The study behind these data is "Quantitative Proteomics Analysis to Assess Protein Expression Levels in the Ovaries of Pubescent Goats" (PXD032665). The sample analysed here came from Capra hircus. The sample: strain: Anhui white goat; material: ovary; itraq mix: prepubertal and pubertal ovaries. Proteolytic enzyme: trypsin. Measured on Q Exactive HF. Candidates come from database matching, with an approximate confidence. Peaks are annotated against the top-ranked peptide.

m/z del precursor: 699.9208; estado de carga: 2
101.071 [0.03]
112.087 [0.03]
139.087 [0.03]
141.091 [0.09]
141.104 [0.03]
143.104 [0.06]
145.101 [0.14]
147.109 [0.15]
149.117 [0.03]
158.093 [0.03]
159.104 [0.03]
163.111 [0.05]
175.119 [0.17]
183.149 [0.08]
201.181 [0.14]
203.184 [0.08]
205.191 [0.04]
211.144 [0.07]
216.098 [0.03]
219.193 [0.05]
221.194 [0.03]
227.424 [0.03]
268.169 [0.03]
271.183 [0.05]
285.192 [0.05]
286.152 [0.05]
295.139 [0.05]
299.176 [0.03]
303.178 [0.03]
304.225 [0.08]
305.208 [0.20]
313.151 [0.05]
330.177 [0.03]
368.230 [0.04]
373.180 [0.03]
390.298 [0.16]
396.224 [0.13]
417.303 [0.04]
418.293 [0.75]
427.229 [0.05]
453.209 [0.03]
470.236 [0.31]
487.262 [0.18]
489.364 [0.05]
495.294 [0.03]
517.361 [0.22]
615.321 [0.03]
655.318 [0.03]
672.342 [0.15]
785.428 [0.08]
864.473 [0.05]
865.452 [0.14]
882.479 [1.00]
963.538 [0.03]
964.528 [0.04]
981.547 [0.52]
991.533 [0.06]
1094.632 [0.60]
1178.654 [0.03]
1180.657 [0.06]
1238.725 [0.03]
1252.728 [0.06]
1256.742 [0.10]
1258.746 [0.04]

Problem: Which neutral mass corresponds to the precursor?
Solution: Evaluating 2 × (m/z − 1.00728) gives 1397.827 Da.

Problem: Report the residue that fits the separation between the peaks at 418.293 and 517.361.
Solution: Observed 99.068, residue mass 99.068, matched to valine (V).

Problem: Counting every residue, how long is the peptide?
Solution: The peptide has 10 residues.

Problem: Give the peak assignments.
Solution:
y8	882.479
b1	418.293
y9	981.547
y4-NH3	470.236
b2	517.361
y4	487.262
y1	175.119
a1	390.298
y6	672.342
y8-NH3	865.452
int PIGQ	396.224
int PI-CO	183.149
y7	785.428
int PI	211.144
y8-H2O	864.473
y2-NH3	286.152
int QPS	313.151
int QPS-H2O	295.139
y9-NH3	964.528
y2	303.178
y1-NH3	158.093
y3-NH3	373.180
Imm-Q	101.071
Imm-R-NH3	112.087
int SQ	216.098
y6-NH3	655.318
y9-H2O	963.538
y5	615.321

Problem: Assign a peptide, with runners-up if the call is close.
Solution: (itraq8)-IVPIGQPSQR [99%]

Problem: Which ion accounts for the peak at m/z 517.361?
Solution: That peak, m/z 517.361, is b2: the first 2 residues (IV), charge 1+.

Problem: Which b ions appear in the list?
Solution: b1 and b2.